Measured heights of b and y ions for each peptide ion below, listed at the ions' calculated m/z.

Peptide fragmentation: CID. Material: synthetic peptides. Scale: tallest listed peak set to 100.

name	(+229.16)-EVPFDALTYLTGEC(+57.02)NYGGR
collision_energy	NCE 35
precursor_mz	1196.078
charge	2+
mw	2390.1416
m/z          intensity    Annotation
======================================
359.213      18           b1
452.225      2            y4
458.281      33           b2
555.334      4            b3
702.402      5            b4
726.299      16           y6
787.867      2            y14 2+
817.429      100          b5
888.466      14           b6
912.363      19           y8
918.915      2            y16 2+
967.441      2            y17 2+
1001.551     19           b7
1013.411     30           y9
1016.975     5            y18 2+
1102.598     16           b8
1126.495     23           y10
1265.661     5            b9
1289.558     21           y11
1378.746     14           b10
1390.606     21           y12
1479.793     7            b11
1503.690     11           y13
1536.815     4            b12
1574.727     89           y14
1665.857     7            b13
1689.754     11           y15
1836.822     2            y16
1933.875     58           y17
$$$$

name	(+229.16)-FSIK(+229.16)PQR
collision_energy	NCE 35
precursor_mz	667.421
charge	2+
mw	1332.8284
m/z          intensity    Annotation
======================================
377.239      48           b1
379.248      2            y4 2+
400.230      63           y3
435.790      12           y5 2+
464.271      38           b2
467.810      46           b4 2+
479.306      15           y6 2+
516.336      10           b5 2+
577.355      27           b3
580.366      59           b6 2+
757.488      48           y4
870.572      32           y5
934.613      80           b4
957.604      100          y6
1031.665     4            b5
1159.724     65           b6
$$$$

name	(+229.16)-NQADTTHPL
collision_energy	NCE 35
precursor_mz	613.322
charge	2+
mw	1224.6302
m/z          intensity    Annotation
======================================
229.155      42           y2
344.213      2            b1
366.214      7            y3
467.261      4            y4
472.272      3            b2
499.249      100          b7 2+
543.309      4            b3
547.775      78           b8 2+
568.309      39           y5
658.336      62           b4
683.336      1            y6
759.383      10           b5
860.431      76           b6
997.490      86           b7
$$$$

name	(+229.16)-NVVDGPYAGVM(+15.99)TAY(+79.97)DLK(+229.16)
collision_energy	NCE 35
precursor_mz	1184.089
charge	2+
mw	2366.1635
m/z          intensity    Annotation
======================================
344.213      3            b1
376.276      6            y1
443.282      8            b2
489.360      15           y2
542.350      11           b3
604.387      2            y3
657.377      100          b4
714.398      6            b5
811.451      1            b6
827.393      1            y12 2+
847.416      4            y4
913.418      2            y14 2+
918.453      2            y5
962.952      1            y15 2+
974.514      5            b7
1012.486     5            y16 2+
1019.501     5            y6
1045.552     11           b8
1102.573     6            b9
1166.537     35           y7
1201.641     4            b10
1265.605     2            y8
1322.626     6            y9
1348.677     2            b11
1393.664     4            y10
1449.724     1            b12
1520.762     1            b13
1556.727     4            y11
1653.780     2            y12
1710.801     13           y13
1825.828     1            y14
1878.818     2            b15
1991.902     1            b16
$$$$

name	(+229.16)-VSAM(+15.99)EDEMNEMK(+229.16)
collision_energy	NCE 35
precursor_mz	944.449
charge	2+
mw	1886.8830
m/z          intensity    Annotation
======================================
329.239      22           b1
376.276      29           y1
416.271      12           b2
487.308      19           b3
505.746      2            y6 2+
507.316      35           y2
563.260      1            y7 2+
634.343      6            b4
636.359      12           y3
701.299      5            y9 2+
750.402      17           y4
763.386      18           b5
780.333      3            y11 2+
878.413      61           b6
881.442      35           y5
1007.455     17           b7
1010.485     100          y6
1125.512     33           y7
1138.496     8            b8
1252.539     8            b9
1254.554     22           y8
1381.581     21           b10
1401.590     7            y9
1472.627     9            y10
1512.622     14           b11
1559.659     33           y11
$$$$

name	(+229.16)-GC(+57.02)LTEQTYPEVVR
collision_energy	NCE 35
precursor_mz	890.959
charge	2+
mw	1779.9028
m/z          intensity    Annotation
======================================
287.192      8            b1
373.256      25           y3
447.222      33           b2
560.306      33           b3
599.351      71           y5
661.354      33           b4
762.414      58           y6
790.397      75           b5
863.462      38           y7
918.455      46           b6
991.521      79           y8
1019.503     58           b7
1120.563     42           y9
1182.566     100          b8
1221.611     54           y10
1334.695     21           y11
1408.662     29           b10
1494.726     17           y12
1507.730     17           b11
1606.798     29           b12
$$$$

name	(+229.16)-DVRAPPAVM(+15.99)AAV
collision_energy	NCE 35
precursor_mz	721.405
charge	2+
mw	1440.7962
m/z          intensity    Annotation
======================================
345.197      43           b1
407.196      1            y4
444.266      4            b2
468.777      9            b7 2+
518.311      16           b8 2+
549.310      1            y11 2+
577.301      1            y6
591.829      71           b9 2+
600.367      11           b3
627.347      49           b10 2+
662.866      100          b11 2+
671.404      48           b4
674.354      4            y7
768.457      4            b5
771.407      16           y8
842.444      5            y9
936.546      9            b7
998.545      5            y10
1035.615     21           b8
1097.614     32           y11
1182.650     4            b9
$$$$

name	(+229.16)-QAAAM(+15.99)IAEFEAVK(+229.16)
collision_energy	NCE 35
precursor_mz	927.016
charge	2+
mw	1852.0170
m/z          intensity    Annotation
======================================
358.229      36           b1
376.276      100          y1
429.266      36           b2
475.344      36           y2
476.271      8            y6 2+
500.303      46           b3
511.790      3            y7 2+
546.381      50           y3
571.340      53           b4
675.424      32           y4
677.368      7            y10 2+
718.376      33           b5
748.405      7            y12 2+
822.492      54           y5
831.460      71           b6
902.497      46           b7
951.535      38           y6
1022.572     60           y7
1031.539     33           b8
1135.656     33           y8
1178.608     17           b9
1282.691     15           y9
1307.650     21           b10
1353.729     24           y10
1378.687     17           b11
1424.766     12           y11
1477.756     33           b12
1495.803     19           y12
$$$$

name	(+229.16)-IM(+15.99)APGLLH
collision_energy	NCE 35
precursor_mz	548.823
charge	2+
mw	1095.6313
m/z          intensity    Annotation
======================================
156.077      7            y1
269.161      13           y2
343.254      2            b1
490.290      3            b2
536.319      6            y5
561.327      7            b3
607.356      1            y6
715.401      8            b5
754.392      2            y7
828.485      36           b6
941.569      100          b7
$$$$

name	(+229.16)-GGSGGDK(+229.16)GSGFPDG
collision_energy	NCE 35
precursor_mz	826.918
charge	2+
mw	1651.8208
m/z          intensity    Annotation
======================================
288.119      1            y3
509.290      2            b7 2+
537.801      2            b8 2+
581.317      4            b9 2+
609.828      9            b10 2+
660.315      25           b6
683.362      24           b11 2+
683.825      13           y13 2+
731.888      2            b12 2+
789.402      100          b13 2+
993.520      15           y8
1365.716     2            b11
1366.644     2            y13
$$$$

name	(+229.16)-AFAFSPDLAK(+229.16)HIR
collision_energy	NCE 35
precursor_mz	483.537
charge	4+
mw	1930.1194
m/z          intensity    Annotation
======================================
213.135      1            y3 2+
288.203      1            y2
322.885      6            y6 3+
391.764      3            y4 2+
393.578      100          y8 3+
422.589      30           y9 3+
425.262      2            y3
427.282      7            y5 2+
448.276      3            b2
471.612      5            y10 3+
519.313      20           b3
541.338      12           y7 2+
548.648      2            b11 3+
586.343      3            b12 3+
589.864      67           y8 2+
633.380      14           y9 2+
666.381      24           b4
706.914      2            y10 2+
753.413      17           b5
753.940      8            b10 2+
$$$$

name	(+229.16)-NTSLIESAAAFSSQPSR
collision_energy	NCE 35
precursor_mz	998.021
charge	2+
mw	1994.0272
m/z          intensity    Annotation
======================================
344.213      16           b1
359.204      11           y3
445.261      18           b2
487.262      3            y4
532.293      51           b3
574.294      9            y5
645.377      87           b4
661.326      26           y6
732.378      1            y14 2+
758.461      64           b5
808.395      34           y7
879.432      37           y8
887.504      84           b6
950.469      42           y9
974.536      27           b7
1021.506     23           y10
1045.573     21           b8
1108.538     97           y11
1116.610     40           b9
1187.647     36           b10
1237.581     100          y12
1334.715     26           b11
1350.665     65           y13
1421.747     6            b12
1463.749     17           y14
1508.779     2            b13
1550.781     29           y15
1636.838     14           b14
1651.829     22           y16
1820.923     5            b16
$$$$

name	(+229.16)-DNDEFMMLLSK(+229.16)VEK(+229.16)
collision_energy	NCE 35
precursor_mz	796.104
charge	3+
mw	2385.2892
m/z          intensity    Annotation
======================================
345.197      11           b1
376.276      41           y1
459.240      6            b2
481.326      6            y4 2+
505.318      27           y2
524.842      27           y5 2+
574.267      73           b3
581.384      23           y6 2+
604.387      33           y3
637.926      11           y7 2+
703.310      29           b4
768.966      10           y9 2+
842.501      27           y10 2+
850.378      25           b5
891.962      28           b11 2+
907.022      100          y11 2+
941.496      34           b12 2+
961.645      12           y4
964.536      11           y12 2+
981.419      28           b6
1006.018     66           b13 2+
1021.557     32           y13 2+
1048.677     33           y5
1112.459     22           b7
1161.761     18           y6
1225.543     17           b8
1274.845     7            y7
1338.627     12           b9
1405.885     4            y8
1425.659     3            b10
1536.926     2            y9
$$$$

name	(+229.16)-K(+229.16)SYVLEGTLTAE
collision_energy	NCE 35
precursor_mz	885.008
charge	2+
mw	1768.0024
m/z          intensity    Annotation
======================================
433.229      1            y4
587.428      5            b1
589.863      49           b6 2+
591.298      3            y6
618.374      26           b7 2+
668.897      82           b8 2+
674.460      1            b2
720.341      4            y7
725.440      74           b9 2+
775.963      100          b10 2+
811.482      52           b11 2+
833.425      4            y8
837.523      5            b3
936.592      18           b4
1049.676     16           b5
1178.719     23           b6
1235.740     5            b7
1336.788     8            b8
1449.872     7            b9
$$$$